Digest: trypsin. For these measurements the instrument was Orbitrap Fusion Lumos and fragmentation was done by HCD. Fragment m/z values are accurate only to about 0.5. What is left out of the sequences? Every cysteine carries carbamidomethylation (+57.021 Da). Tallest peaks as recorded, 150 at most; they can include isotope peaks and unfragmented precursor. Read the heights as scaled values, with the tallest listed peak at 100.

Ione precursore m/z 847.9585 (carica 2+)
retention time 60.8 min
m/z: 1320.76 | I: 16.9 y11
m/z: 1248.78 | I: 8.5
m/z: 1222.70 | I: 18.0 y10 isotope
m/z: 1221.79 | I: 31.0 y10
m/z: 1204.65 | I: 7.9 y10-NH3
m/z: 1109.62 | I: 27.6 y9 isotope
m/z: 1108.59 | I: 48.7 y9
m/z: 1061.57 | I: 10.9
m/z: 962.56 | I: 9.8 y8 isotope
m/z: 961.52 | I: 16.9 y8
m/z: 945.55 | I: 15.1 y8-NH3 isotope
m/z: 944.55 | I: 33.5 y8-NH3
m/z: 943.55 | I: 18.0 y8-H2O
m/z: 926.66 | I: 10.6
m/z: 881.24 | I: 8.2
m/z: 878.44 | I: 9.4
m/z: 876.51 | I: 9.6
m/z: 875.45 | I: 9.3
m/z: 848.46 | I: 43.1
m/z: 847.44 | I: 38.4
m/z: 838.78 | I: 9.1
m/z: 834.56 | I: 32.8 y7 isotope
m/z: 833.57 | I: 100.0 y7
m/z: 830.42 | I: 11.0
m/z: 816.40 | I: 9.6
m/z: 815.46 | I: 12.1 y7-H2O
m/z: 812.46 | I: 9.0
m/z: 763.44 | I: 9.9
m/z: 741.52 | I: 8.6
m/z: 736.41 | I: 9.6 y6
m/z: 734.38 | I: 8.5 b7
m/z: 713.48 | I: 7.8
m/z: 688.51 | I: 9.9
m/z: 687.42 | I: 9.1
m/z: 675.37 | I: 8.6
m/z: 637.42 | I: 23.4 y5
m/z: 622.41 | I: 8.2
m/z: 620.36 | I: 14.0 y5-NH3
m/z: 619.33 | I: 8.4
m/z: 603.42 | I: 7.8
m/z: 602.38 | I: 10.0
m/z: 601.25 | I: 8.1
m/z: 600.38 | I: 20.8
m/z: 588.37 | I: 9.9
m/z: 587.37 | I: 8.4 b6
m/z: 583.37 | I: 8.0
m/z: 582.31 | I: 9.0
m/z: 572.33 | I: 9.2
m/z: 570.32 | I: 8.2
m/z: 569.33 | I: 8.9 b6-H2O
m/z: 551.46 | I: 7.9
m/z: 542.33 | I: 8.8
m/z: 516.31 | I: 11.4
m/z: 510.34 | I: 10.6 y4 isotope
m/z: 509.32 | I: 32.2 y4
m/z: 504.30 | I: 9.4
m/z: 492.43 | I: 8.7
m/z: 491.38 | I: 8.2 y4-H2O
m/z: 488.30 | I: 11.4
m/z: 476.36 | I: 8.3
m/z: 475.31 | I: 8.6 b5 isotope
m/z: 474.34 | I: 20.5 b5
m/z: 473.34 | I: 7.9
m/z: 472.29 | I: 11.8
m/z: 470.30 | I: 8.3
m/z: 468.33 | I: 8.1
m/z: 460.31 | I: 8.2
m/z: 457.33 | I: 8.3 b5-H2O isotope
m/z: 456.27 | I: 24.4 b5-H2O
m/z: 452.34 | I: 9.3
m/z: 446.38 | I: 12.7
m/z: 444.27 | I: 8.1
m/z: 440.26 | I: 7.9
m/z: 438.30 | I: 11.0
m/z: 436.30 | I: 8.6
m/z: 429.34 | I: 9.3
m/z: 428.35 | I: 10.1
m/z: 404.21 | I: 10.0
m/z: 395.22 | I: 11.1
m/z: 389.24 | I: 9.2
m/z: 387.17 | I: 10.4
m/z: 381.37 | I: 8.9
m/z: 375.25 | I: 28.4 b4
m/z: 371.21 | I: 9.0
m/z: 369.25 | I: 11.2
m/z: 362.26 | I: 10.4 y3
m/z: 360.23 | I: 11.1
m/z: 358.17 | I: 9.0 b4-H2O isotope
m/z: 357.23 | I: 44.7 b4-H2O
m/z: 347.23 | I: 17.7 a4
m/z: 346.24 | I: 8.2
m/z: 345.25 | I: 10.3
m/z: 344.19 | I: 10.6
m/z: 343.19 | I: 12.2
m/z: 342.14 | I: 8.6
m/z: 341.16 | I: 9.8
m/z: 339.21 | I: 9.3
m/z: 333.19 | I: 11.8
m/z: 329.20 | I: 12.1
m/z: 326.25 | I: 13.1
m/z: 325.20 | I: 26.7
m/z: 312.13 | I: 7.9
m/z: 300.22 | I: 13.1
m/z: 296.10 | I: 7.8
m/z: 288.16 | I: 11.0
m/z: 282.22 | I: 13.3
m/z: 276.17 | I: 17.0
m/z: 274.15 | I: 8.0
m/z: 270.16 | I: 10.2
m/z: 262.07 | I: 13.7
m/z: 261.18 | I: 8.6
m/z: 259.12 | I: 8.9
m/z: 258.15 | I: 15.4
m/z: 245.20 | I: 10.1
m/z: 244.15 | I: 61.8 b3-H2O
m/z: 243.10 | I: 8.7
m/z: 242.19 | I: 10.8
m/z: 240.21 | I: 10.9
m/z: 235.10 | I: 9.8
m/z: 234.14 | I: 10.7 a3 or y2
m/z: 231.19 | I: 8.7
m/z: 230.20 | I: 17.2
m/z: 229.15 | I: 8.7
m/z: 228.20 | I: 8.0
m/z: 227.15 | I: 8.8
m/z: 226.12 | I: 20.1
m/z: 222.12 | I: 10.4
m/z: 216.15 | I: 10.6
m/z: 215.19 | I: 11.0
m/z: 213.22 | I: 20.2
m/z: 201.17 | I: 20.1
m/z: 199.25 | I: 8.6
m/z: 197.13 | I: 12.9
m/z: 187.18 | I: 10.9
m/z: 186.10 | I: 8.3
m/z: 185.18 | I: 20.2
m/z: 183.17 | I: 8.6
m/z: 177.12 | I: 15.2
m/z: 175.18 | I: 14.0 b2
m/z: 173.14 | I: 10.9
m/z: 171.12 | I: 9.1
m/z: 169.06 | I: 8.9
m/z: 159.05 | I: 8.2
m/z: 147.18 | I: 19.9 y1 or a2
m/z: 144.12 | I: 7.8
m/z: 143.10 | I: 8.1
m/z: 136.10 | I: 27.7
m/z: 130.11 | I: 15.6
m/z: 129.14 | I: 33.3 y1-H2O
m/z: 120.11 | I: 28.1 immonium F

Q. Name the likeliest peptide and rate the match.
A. SSSIVLFQPVQFQSK
ID confidence: firm

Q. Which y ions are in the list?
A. y3, y4, y5, y6, y7, y8, y9, y10 and y11.